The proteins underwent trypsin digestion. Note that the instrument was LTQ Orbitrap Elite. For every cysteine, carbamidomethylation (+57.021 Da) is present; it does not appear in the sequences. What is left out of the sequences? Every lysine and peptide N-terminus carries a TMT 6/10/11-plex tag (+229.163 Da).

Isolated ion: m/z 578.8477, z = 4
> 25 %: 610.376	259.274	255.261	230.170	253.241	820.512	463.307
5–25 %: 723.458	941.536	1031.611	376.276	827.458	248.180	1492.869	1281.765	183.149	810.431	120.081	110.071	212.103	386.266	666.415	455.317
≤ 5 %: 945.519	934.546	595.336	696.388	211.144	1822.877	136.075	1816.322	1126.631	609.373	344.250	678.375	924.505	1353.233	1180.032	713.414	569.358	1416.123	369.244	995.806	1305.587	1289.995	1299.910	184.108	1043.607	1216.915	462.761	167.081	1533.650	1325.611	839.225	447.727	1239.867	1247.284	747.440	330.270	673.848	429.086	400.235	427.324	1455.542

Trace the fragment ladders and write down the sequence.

Converting the precursor at m/z 578.8477 (4+) to neutral mass gives 2311.362 Da.

y ladder, read from the C-terminal end, beginning with water plus a proton (19.018):
y1 376.276: +357.258 = K(+229.16)
y2 463.307: +87.031 = S
y3 610.376: +147.069 = F
y4 723.458: +113.082 = L/I
y5 820.512: +97.054 = P
y6 934.546: +114.034 = N
y7 1031.611: +97.065 = P
Delta (MH+ - last y): 1280.76 = residues not identified by this step

The b-ion series, read from the N-terminus, with a start of 1.007 (one proton):
b1 386.266: +385.259 = R with the terminal +229.16
b? 713.414: +327.148 = residues not identified by this step
b? 827.458: +114.044 = N
b? 924.505: +97.047 = P
b? 1281.765: +357.260 = K(+229.16)
b? 1492.869: +211.104 = a gap that fits N + P (order open)

The steps fix R(327.148 Da)NPKPNPLFSK, where a mass stands for residues that they leave open. Each L may be isoleucine.

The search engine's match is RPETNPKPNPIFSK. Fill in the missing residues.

327.148 Da is PET, whose residues add up to 327.143.
The whole peptide comes to 2311.362 Da, against 2311.362 measured.

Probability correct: 0.99
Peak assignments:
| m/z | ion |
|---|---|
| 376.276 | y1 |
| 463.307 | y2 |
| 610.376 | y3 |
| 723.458 | y4 |
| 820.512 | y5 |
| 934.546 | y6 |
| 1031.611 | y7 |
| 386.266 | b1 |
| 713.414 | b4 |
| 827.458 | b5 |
| 924.505 | b6 |
| 462.761 | b6^2+ |
| 1281.765 | b7 |
| 1492.869 | b9 |
| 595.336 | b3-17 |
| 696.388 | b4-17 |
| 810.431 | b5-17 |
| 183.149 | internal-PI-28 |
| 184.108 | internal-NP-28 |
| 211.144 | internal-PI |
| 212.103 | internal-NP |
| 427.324 | internal-PK-28 |
| 455.317 | internal-PK |
| 569.358 | internal-NPK |
| 666.415 | internal-NPKP |
| 120.081 | immonium F |
| 230.170 | intact tag |